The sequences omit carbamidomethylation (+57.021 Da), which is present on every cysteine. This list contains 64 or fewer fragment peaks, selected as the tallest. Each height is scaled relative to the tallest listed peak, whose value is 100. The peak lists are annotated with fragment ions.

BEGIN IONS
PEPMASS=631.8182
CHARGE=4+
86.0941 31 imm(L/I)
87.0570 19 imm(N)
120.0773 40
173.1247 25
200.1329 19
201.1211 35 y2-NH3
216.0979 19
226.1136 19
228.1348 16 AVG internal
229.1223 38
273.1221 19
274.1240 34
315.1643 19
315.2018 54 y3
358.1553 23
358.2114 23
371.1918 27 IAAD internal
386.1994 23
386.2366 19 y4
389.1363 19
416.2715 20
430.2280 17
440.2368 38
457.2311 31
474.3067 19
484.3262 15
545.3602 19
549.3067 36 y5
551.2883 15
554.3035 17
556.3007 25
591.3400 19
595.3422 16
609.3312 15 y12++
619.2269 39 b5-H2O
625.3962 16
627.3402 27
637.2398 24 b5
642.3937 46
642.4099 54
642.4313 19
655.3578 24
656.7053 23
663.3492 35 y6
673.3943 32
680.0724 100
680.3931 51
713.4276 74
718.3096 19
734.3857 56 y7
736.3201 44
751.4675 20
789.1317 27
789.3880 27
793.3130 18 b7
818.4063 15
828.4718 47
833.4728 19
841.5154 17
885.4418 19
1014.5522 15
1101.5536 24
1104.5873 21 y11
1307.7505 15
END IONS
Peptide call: EECFAVGSLSQVIAADLANYAPAK
Estimated confidence: 90%
Modifications: only the fixed ones
Calculated monoisotopic mass: 2523.2315 Da
Error: +4.8 ppm
Share of listed intensity explained: 25%
Bond coverage: 9 of 23
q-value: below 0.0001

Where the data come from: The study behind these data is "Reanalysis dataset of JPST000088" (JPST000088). Sample origin: Homo sapiens. Digestion enzyme: trypsin. Acquired on TripleTOF 5600.